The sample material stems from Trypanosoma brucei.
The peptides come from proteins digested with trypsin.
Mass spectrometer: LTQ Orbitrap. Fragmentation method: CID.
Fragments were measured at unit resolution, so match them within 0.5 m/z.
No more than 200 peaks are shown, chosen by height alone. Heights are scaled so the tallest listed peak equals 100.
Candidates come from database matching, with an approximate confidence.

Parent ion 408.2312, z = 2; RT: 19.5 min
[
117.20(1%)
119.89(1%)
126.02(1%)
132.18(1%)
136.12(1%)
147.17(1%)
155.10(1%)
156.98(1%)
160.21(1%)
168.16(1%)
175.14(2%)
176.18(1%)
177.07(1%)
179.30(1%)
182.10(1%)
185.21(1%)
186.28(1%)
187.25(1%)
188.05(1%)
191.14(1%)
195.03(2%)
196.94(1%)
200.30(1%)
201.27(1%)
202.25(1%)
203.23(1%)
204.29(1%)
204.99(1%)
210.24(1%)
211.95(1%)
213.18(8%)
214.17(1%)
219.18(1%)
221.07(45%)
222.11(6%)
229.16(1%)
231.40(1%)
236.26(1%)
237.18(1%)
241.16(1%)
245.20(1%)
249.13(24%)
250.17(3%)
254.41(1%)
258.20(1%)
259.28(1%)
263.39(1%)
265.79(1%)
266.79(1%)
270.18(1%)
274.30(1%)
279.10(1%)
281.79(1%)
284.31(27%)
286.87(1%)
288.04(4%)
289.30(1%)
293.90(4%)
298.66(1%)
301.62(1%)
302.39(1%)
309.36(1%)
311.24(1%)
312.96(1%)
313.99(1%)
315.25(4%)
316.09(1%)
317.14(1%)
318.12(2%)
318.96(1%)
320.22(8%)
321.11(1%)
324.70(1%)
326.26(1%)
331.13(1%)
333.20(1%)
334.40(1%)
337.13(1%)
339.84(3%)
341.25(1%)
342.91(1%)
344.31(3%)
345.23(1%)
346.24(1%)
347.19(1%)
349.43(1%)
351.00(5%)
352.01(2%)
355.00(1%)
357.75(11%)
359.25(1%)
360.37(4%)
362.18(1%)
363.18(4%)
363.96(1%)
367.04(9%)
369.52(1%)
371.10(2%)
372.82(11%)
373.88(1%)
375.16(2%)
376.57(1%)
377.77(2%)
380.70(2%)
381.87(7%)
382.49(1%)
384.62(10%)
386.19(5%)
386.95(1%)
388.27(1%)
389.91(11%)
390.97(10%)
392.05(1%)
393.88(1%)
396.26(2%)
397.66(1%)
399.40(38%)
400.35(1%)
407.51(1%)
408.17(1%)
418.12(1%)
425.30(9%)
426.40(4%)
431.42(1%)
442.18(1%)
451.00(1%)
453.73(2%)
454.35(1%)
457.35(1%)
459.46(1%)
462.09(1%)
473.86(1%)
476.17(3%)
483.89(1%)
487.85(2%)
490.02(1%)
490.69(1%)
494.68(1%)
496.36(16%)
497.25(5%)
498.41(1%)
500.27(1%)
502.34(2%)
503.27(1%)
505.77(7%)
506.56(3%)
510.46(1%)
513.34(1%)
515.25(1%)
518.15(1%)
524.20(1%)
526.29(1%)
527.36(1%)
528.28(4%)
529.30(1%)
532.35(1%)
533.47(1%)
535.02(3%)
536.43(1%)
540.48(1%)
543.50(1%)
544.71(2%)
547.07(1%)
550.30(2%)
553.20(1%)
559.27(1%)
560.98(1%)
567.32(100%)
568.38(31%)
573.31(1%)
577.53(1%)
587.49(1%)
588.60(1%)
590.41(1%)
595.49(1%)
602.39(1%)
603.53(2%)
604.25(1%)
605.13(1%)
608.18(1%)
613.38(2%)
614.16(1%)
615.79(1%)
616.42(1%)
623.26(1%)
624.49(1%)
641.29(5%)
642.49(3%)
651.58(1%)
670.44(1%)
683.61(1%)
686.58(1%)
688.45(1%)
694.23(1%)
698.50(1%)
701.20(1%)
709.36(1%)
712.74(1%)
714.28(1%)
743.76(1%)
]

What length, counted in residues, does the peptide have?
Its length is 7 residues.

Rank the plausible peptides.
1) TFAAHIR - firm

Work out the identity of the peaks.
567.32: y5
221.07: a2
399.40: parent-H2O++
568.38: y5 M+1
284.31: y5++
249.13: b2
496.36: y4
357.75: y6++
425.30: y3
320.22: b3
497.25: y4 M+1
641.29: b6
288.04: y2
528.28: b5
363.18: a4
175.14: y1
529.30: b5 M+1

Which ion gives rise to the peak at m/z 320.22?
The signal at m/z 320.22 is annotated b3: the first 3 residues (TFA), charge 1+.

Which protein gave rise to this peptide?
Carnitine O-acetyltransferase, mitochondrial (Tb03.28C22.510, Q57WC6), residues 369 to 375.

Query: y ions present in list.
y1, y2, y3, y4, y5 and y6.